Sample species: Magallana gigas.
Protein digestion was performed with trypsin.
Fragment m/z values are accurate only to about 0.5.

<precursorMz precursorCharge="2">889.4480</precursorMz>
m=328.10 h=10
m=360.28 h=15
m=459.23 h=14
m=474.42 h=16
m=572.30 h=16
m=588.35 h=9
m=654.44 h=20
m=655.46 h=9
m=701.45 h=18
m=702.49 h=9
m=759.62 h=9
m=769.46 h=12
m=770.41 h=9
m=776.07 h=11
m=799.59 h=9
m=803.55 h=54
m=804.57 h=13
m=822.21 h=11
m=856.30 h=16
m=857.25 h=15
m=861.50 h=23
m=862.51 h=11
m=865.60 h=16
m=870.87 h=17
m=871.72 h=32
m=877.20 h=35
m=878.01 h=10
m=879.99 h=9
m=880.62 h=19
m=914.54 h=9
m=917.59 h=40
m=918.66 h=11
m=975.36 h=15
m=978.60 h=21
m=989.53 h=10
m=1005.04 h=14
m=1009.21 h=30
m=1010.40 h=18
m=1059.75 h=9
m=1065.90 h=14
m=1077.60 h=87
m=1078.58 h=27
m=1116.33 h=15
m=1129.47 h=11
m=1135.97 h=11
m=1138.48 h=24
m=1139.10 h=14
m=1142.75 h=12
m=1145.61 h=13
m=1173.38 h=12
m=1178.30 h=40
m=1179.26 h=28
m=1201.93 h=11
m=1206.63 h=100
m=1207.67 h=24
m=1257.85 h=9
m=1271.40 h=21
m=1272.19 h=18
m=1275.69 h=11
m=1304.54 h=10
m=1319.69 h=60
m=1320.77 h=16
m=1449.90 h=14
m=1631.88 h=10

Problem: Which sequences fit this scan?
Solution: MLDVLEC[Carbamidomethyl]NPTMTLLK (0.99)

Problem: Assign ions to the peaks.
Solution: y4 (474.42) | y7 (803.55) | y8 (917.59) | y9 (1077.60) | y10 (1206.63) | y11 (1319.69) | b3 (360.28) | b4 (459.23) | b5 (572.30) | b6 (701.45) | b7 (861.50) | b8 (975.36) | b11 (1304.54) | b14 (1631.88) | a10 (1145.61) | parent-H2O 2+ (880.62) | b6 M+1 (702.49) | y7 M+1 (804.57) | b7 M+1 (862.51) | y8 M+1 (918.66) | y9 M+1 (1078.58) | y10 M+1 (1207.67) | y11 M+1 (1320.77)

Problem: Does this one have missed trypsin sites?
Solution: No.

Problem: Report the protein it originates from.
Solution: CARD domain-containing protein (A0A8W8M0A6), residues 683 to 697; number of other genes with the same peptide: 5.